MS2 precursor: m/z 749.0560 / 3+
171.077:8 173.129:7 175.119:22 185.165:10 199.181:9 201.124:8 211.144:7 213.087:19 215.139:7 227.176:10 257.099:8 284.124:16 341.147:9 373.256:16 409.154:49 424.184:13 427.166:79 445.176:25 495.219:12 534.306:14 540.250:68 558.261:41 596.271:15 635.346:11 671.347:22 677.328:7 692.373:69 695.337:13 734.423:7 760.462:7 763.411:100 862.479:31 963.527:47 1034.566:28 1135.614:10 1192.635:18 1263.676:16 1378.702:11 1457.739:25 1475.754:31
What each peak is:
175.119 → y1
373.256 → y3
635.346 → y5
692.373 → y6
763.411 → y7
862.479 → y8
963.527 → y9
1034.566 → y10
1135.614 → y11
1192.635 → y12
1263.676 → y13
1378.702 → y14
1475.754 → y15
257.099 → b2
445.176 → b4
558.261 → b5
671.347 → b6
1457.739 → y15-H2O
427.166 → b4-H2O
540.250 → b5-H2O
173.129 → int. LS-CO
199.181 → int. LL-CO
201.124 → int. LS
213.087 → int. PD
215.139 → int. TL
227.176 → int. LL
284.124 → int. PDA
341.147 → int. PDAG
Match: C(pyrocam)LSTLLVPDAGTATVAGFDVVR
Estimated probability: 0.75
Also possible: another sequence or form (confidence 0.25)
Neutral mass: 2244.146 Da

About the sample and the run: Sampled organism(s): Streptomyces rimosus subsp. rimosus. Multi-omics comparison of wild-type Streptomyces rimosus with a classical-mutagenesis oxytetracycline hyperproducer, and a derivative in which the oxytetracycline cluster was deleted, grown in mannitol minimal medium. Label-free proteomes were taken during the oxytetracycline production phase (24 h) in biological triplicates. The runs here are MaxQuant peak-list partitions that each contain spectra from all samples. Sample details: material: cells. Protein digestion was performed with trypsin. Spectrometer: Q Exactive HF. Multiply charged fragments may be listed at their singly charged m/z, since the data were charge-deconvoluted.